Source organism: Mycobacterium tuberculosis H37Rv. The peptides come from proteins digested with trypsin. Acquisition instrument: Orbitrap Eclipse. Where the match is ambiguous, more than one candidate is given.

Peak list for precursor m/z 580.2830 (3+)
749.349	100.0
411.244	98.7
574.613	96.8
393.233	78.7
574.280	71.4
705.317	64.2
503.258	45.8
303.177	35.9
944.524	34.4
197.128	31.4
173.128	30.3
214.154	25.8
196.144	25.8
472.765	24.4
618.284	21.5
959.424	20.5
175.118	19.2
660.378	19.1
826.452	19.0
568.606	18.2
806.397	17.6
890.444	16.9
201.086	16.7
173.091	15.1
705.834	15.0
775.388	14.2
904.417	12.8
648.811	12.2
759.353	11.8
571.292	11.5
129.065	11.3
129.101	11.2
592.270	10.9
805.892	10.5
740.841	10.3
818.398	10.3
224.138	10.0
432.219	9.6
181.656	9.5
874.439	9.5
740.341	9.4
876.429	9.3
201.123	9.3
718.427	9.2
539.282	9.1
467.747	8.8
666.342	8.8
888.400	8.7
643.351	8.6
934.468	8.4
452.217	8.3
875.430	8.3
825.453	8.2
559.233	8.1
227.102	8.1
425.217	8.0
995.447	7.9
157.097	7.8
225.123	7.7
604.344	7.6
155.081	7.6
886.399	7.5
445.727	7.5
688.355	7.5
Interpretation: AGIQSEVYM(ox)GNLDAVR (prob. 65%)
Measured neutral mass: 1737.827 Da
Peaks accounted for: {"y(1) +R": 175.12, "y(13)++": 749.35, "y(14)++ +I": 805.89, "b(2) +AG": 129.07, "b(9)": 995.45, "y(13)-H2O++": 740.34, "y(13)-NH3++": 740.84, "b(3)-H2O": 224.14, "a(3)": 214.15, "parent-H2O+++": 574.28, "parent-NH3+++": 574.61, "y(14)++ isotope": 806.40}